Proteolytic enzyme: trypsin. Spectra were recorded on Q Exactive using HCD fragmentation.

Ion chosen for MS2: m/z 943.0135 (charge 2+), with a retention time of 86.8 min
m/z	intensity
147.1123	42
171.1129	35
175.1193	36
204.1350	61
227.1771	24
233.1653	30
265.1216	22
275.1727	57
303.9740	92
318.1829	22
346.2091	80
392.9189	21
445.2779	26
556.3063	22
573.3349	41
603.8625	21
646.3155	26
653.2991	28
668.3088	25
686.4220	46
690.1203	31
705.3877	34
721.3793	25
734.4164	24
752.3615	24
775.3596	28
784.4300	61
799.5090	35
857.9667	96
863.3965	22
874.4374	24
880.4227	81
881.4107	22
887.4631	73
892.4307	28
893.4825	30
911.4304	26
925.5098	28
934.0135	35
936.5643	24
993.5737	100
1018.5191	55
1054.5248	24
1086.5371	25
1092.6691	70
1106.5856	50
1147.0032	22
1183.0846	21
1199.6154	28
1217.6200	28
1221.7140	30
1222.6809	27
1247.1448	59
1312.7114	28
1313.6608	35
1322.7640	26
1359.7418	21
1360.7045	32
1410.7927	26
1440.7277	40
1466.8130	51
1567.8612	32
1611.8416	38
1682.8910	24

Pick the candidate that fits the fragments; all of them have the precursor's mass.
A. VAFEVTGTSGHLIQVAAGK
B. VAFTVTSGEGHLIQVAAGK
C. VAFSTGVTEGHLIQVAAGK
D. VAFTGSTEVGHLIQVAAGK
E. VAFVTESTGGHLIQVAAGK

(D)

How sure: 99%
Explained peaks: 993.5737 -> y10+, 857.9667 -> y17++, 346.2091 -> y4+, 1092.6691 -> y11+, 204.1350 -> y2+, 784.4300 -> y16++, 275.1727 -> y3+, 1466.8130 -> y15+, 686.4220 -> y7+, 147.1123 -> y1+, 573.3349 -> y6+, 1440.7277 -> b14+, 171.1129 -> b2+, 799.5090 -> y8+, 934.0135 -> precursor-H2O++, 705.3877 -> y14++, 1567.8612 -> y16+, 893.4825 -> y18++, 1221.7140 -> y12+, 892.4307 -> b9+, 775.3596 -> b8-H2O+, 1312.7114 -> b13+, 1199.6154 -> b12+, 646.3155 -> b7-H2O+, 1322.7640 -> y13+, 445.2779 -> y5+, 1086.5371 -> b11+, 227.1771 -> int. LI, 874.4374 -> b9-H2O+, 936.5643 -> y9+, 556.3063 -> y6-NH3+, 318.1829 -> b3+